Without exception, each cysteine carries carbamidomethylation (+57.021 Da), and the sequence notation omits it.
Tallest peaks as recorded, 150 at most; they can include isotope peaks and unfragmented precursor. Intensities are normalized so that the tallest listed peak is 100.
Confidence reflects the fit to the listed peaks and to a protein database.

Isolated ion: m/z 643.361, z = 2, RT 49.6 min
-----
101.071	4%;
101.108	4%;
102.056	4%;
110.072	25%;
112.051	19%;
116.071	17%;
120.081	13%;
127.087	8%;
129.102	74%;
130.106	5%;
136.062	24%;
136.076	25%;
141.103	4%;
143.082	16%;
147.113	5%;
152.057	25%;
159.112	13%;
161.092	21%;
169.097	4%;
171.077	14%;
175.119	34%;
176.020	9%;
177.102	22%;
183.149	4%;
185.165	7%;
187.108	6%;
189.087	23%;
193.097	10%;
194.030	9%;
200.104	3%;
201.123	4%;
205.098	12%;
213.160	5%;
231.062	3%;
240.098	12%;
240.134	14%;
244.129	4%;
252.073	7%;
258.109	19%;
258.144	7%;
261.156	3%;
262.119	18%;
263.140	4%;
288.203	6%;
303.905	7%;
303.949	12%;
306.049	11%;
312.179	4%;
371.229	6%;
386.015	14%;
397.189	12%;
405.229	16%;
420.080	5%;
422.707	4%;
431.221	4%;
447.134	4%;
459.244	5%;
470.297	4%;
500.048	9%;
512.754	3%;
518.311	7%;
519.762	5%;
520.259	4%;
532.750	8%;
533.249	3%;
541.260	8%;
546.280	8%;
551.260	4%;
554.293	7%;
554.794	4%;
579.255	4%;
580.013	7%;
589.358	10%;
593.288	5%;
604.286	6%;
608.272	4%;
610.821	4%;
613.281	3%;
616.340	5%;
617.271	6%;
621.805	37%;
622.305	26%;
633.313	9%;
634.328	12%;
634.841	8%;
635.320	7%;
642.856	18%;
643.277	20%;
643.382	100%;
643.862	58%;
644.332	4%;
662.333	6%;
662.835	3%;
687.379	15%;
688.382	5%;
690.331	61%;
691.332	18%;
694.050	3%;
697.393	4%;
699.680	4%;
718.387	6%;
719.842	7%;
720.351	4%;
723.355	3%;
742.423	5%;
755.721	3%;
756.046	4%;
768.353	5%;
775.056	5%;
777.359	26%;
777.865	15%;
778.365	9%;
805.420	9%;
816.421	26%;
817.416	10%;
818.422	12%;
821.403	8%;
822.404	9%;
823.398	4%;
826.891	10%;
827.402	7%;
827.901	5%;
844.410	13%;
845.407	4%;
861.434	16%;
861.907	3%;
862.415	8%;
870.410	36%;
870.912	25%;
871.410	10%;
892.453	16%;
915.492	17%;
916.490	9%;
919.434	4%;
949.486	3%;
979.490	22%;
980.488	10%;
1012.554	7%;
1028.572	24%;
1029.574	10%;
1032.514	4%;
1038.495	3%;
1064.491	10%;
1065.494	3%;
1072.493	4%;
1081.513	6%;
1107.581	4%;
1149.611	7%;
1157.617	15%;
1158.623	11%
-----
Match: KELVEAQELAR - probable, 90%
Modifications: none | Calculated mass: 1284.7038 Da | Explained intensity: 13% | Bond coverage: 7 of 10 | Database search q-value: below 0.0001 | Protein match: Sarcolemmal membrane-associated protein (Slmap, Q3URD3) | Precursor neutral mass: 1284.707 Da | Order not fixed by the main ion series: Q7-A10
Labelled peaks: 101.071 [immonium Q]; 101.108 [a1]; 102.056 [immonium E]; 175.119 [y1]; 240.134 [b2-H2O]; 258.144 [b2]; 371.229 [b3]; 470.297 [b4]; 616.340 [y5]; 634.841 [p-NH3++]; 687.379 [y6]; 688.382 [y6 13C]; 816.421 [y7]; 915.492 [y8]; 916.490 [y8 13C]; 1028.572 [y9]; 1029.574 [y9 13C]; 1157.617 [y10]; 1158.623 [y10 13C]
Apparently also in the isolation window: STSVDDTDKSSSEAIMVR (3+, m/z 643.30): 189.087 [b2]; 405.229 [y3]; 518.311 [y4]; 805.420 [y7]; 892.453 [y8]; 979.490 [y9]; 1107.581 [y10]

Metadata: Material from Mus musculus was analysed. Sample details: genotype: wild type; health: healthy. The protease here was trypsin. Fragmentation: HCD; instrument: Q Exactive HF-X.